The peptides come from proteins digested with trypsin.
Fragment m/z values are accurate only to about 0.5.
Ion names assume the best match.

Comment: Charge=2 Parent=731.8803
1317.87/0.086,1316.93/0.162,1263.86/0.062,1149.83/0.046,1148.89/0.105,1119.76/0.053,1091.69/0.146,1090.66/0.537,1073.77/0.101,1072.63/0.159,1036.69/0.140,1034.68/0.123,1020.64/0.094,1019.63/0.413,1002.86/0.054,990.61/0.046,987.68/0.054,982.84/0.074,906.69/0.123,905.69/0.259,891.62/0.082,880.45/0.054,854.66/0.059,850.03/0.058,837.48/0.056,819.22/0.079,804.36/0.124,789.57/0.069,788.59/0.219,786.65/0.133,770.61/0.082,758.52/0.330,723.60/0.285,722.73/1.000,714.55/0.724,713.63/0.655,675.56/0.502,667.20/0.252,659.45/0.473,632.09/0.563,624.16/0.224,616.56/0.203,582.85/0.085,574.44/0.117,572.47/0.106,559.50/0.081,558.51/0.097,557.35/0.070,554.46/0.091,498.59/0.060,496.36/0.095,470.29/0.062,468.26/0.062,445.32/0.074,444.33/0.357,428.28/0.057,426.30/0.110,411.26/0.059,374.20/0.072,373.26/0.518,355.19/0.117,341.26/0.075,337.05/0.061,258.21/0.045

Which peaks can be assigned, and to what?
y2-H2O (258.21) | y3-H2O (355.19) | y3 (373.26) | y3 M+1 (374.20) | b4-H2O or y4-H2O (426.30) | y4 or b4 (444.33) | y5-H2O (554.46) | b5 (558.51) | y5 (572.47) | y11^2 (632.09) | y6 (659.45) | y12^2 (675.56) | precursor-H2O^2 (722.73) | y7 (758.52) | b7 (804.36) | b8 (891.62) | y8 (905.69) | y8 M+1 (906.69) | y9 (1019.63) | y9 M+1 (1020.64) | b10-H2O (1072.63) | b10-H2O M+1 (1073.77) | b10 (1090.66) | b10 M+1 (1091.69)

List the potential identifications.
LSNENFVSKAPEK [firm]

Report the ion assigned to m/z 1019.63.
At m/z 1019.63 the ion is y9, which denotes the last 9 residues (NFVSKAPEK), charge 1+.